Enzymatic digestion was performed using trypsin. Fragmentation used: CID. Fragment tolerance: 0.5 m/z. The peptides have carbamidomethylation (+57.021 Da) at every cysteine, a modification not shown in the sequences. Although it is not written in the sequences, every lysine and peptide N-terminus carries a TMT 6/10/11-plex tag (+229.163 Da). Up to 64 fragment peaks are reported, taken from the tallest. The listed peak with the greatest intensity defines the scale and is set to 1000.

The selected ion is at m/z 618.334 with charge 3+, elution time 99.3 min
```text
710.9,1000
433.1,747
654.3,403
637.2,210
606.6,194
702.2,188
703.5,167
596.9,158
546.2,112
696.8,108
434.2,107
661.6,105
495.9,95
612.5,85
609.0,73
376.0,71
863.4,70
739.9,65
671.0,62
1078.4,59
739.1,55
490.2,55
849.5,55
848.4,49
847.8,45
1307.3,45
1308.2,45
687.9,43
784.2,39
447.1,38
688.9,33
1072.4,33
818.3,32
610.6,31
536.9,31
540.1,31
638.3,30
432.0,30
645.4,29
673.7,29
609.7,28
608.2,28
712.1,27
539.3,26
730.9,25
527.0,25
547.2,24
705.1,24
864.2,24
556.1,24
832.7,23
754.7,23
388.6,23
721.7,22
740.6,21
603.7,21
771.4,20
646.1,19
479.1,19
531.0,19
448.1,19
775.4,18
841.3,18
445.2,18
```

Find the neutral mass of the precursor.
1851.980 Da, where the mass equals 3 times (m/z − 1.00728).

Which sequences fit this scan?
PYFPESQNDIGK
Reliability: 99%

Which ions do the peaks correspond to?
y1: 376.0
y2: 433.1
y3: 546.2
y7 2+: 495.9
b2: 490.2
b3: 637.2
b5: 863.4
b7: 1078.4
b8 2+: 596.9
b9 2+: 654.3
b10 2+: 710.9
b10-H2O 2+ or b10-NH3 2+: 702.2
precursor-H2O 3+: 612.5
y2 13C: 434.2
y3 13C: 547.2
b3 13C: 638.3
b5 13C: 864.2